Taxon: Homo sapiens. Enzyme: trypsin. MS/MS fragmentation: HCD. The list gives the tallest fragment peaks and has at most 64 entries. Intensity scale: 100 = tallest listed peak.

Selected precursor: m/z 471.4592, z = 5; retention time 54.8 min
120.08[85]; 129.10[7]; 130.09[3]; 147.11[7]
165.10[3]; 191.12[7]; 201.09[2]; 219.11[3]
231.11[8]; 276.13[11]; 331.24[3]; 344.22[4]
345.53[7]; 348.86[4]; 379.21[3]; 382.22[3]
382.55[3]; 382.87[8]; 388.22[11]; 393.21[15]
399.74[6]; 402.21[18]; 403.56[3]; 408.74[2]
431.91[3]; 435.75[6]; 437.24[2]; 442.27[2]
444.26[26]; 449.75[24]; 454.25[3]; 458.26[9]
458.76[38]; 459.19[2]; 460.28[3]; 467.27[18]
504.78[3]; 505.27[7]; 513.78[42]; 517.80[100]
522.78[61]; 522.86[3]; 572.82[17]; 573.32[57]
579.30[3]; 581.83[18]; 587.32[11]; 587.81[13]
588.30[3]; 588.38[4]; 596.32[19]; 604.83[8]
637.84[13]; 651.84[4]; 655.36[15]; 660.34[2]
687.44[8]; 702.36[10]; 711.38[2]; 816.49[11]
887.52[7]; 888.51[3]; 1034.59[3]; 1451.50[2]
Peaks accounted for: 120.08 Imm-F | 129.10 y1-H2O | 130.09 y1-NH3 | 147.11 y1 | 191.12 int. FA-CO | 201.09 int. AE | 219.11 int. FA | 276.13 int. QF | 331.24 y3 | 344.22 y6²⁺ | 345.53 y9³⁺ | 348.86 b9³⁺ | 388.22 y10³⁺ | 393.21 b7-H2O²⁺ | 399.74 y7-H2O²⁺ | 402.21 b7²⁺ | 408.74 y7²⁺ | 435.75 y8-NH3²⁺ | 437.24 y11³⁺ | 442.27 y4-H2O | 444.26 y8²⁺ | 449.75 b8-H2O²⁺ | 458.76 b8²⁺ | 460.28 y4 | 513.78 b9-H2O²⁺ | 517.80 y9²⁺ | 522.78 b9²⁺ | 572.82 y10-H2O²⁺ | 573.32 y10-NH3²⁺ | 581.83 y10²⁺ | 587.32 b10-H2O²⁺ | 587.81 b10-NH3²⁺ | 596.32 b10²⁺ | 651.84 b11-NH3²⁺ | 655.36 y11²⁺ | 660.34 b11²⁺ | 687.44 y6 | 816.49 y7 | 887.52 y8 | 1034.59 y9
Proposed peptide: EKHAHSILQFQFAEVKEALK (high)
Modified residues: none | Elemental formula: C108H169N29O30 | Calculated monoisotopic mass: 2352.2590 Da | Mass error: +0.3 ppm | Share of listed intensity explained: 84% | Source protein: Leucine-rich repeat flightless-interacting protein 1 (LRRFIP1, Q32MZ4) | Residues: 223-242 | Residues the ladder does not order: E1-I7, V15-K16, A18-L19